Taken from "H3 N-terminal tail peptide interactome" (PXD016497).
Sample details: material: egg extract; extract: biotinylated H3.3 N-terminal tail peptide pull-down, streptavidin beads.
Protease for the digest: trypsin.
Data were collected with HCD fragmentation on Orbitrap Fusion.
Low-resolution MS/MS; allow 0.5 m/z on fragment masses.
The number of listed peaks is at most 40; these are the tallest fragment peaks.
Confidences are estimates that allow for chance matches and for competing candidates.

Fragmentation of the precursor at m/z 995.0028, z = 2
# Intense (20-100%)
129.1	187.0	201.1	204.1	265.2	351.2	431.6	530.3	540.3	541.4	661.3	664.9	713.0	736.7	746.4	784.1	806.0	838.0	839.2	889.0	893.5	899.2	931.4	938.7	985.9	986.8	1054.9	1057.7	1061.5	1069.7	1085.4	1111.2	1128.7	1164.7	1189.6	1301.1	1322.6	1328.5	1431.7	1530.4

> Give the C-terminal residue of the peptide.
Residue: lysine (K).

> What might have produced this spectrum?
ITVEDLEKERDFYFGK (99%)

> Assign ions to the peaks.
204.1 (y2), 351.2 (y3), 661.3 (y5), 1061.5 (y8), 1189.6 (y9), 1431.7 (y11), 938.7 (y15(2+)), 1328.5 (b11), 664.9 (b11(2+)), 893.5 (b14(2+)), 129.1 (y1-H2O), 540.3 (b5-H2O), 530.3 (a5), 187.0 (y2-NH3 or a2), 985.9 (precursor-H2O(2+))